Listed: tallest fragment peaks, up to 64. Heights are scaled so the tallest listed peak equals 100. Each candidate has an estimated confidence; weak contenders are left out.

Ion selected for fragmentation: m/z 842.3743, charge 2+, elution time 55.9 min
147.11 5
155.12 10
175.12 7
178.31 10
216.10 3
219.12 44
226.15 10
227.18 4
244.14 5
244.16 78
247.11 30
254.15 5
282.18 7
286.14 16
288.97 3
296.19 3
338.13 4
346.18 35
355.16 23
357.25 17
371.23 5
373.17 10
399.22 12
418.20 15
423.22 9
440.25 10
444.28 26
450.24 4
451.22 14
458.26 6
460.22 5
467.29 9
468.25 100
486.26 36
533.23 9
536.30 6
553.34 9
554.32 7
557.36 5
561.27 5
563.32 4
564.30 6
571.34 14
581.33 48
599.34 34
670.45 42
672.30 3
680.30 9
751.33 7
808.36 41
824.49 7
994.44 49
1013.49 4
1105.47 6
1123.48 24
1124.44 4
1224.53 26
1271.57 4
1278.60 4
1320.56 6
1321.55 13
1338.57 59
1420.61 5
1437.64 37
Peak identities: 175.12 -> y1 +R, 418.20 -> y3 +NE, 533.23 -> y4 +D, 680.30 -> y5 +F, 751.33 -> y6 +A, 808.36 -> y7 +G, 994.44 -> y8 +W, 1123.48 -> y9 +E, 1224.53 -> y10 +T, 1338.57 -> y11 +N, 1437.64 -> y12 +V, 247.11 -> b2 +M(ox)V, 346.18 -> b3 +V, 460.22 -> b4 +N, 561.27 -> b5 +T, 1105.47 -> y9-18, 1320.56 -> y11-18, 1321.55 -> y11-17, 1420.61 -> y12-17, 282.18 -> b3-64, 672.30 -> b6-18, 219.12 -> a2, 216.10 -> int(NT)
Leading candidate: M(ox)VVNTEWGAFDNER (confident, 99%)
Molecular formula: C72H106N20O25S
Monoisotopic mass: 1682.7359 Da
Precursor mass error: -1.1 ppm
Backbone bonds with an ion: 11 of 13
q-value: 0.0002
Observed mass: 1682.734 Da
Order taken from the database: M1-V2, N12-E13

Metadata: Species in the dataset: Yarrowia lipolytica and Rhodotorula toruloides. Conditions of this sample: strain: IFO0880; material: cells; method: label-free data-dependent acquisition, Orbitrap Fusion Lumos. Digestion protease: trypsin. Fragment ions were generated by HCD.